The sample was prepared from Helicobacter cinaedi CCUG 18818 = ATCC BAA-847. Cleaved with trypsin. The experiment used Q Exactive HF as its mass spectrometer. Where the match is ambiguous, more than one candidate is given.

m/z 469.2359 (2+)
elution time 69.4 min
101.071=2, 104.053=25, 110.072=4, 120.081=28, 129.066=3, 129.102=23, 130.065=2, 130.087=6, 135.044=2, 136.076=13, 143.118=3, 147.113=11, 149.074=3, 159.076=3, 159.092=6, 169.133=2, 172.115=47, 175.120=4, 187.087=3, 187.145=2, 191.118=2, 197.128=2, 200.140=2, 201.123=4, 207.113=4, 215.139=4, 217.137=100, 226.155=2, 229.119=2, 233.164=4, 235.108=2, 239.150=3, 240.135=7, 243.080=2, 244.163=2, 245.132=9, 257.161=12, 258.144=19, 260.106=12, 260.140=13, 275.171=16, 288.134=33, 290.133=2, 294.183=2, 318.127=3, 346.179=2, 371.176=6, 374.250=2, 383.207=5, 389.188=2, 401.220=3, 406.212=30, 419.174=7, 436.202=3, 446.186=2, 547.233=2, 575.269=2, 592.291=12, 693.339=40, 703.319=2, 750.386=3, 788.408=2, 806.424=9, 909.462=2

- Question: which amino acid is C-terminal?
  K, that is, lysine.

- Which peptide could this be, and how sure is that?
  1. MITWMQK (prob. 99%)

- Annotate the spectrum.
  - 101.07: immonium Q
- 104.05: immonium M
- 129.10: y1-H2O
- 130.09: y1-NH3
- 147.11: y1
- 159.09: immonium W
- 187.15: internal-IT-CO
- 197.13: internal-IT-H2O
- 215.14: internal-IT
- 217.14: a2
- 245.13: b2
- 257.16: y2-H2O
- 258.14: y2-NH3
- 260.11: internal-MQ
- 275.17: y2
- 288.13: y4-NH3 2+
- 290.13: internal-WM-CO
- 318.13: internal-WM
- 346.18: b3
- 383.21: internal-ITW-H2O
- 389.19: y3-NH3
- 401.22: internal-ITW
- 406.21: y3
- 419.17: internal-TWM
- 446.19: internal-WMQ
- 547.23: internal-TWMQ
- 575.27: y4-NH3
- 592.29: y4
- 693.34: y5
- 788.41: y6-H2O
- 806.42: y6

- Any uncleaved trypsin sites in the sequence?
  No.